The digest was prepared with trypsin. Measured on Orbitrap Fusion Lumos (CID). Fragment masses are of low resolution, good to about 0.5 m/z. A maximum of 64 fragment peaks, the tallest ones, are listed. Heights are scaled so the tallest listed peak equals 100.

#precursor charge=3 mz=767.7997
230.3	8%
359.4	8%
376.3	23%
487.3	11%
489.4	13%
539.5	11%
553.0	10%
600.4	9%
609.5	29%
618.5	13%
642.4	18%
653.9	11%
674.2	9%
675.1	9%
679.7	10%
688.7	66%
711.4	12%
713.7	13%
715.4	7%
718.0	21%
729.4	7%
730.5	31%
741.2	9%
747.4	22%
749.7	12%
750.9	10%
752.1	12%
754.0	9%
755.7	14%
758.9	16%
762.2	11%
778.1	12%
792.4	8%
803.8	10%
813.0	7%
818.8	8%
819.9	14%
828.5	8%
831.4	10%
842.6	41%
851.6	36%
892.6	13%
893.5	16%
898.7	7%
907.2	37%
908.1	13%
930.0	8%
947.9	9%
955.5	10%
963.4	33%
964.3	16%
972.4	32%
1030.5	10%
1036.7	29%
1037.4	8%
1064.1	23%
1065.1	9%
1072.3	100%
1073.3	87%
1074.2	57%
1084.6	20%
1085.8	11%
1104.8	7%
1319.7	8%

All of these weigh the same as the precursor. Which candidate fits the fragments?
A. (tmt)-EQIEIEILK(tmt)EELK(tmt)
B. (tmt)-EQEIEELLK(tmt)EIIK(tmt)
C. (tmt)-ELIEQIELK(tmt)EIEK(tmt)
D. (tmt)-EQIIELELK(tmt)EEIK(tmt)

D
Matched fragment ions of the b and y series: 20 for A, 9 for B, 16 for C and 22 for D.

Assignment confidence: confident, 99%
What each peak is: 359.4 [b1 or y1-NH3], 376.3 [y1], 487.3 [b2], 489.4 [y2], 553.0 [y5++], 600.4 [b3 or y3-H2O], 609.5 [y6++], 618.5 [y3], 674.2 [y7++], 729.4 [y4-H2O], 730.5 [y8++], 747.4 [y4], 762.2 [parent-H2O+++], 778.1 [b9++], 842.6 [b5 or b10++], 851.6 [y10++], 907.2 [b11++], 955.5 [b6], 963.4 [b12++ or y12-H2O++], 972.4 [y12++], 1084.6 [b7], 1085.8 [b7 isotope], 1104.8 [y5]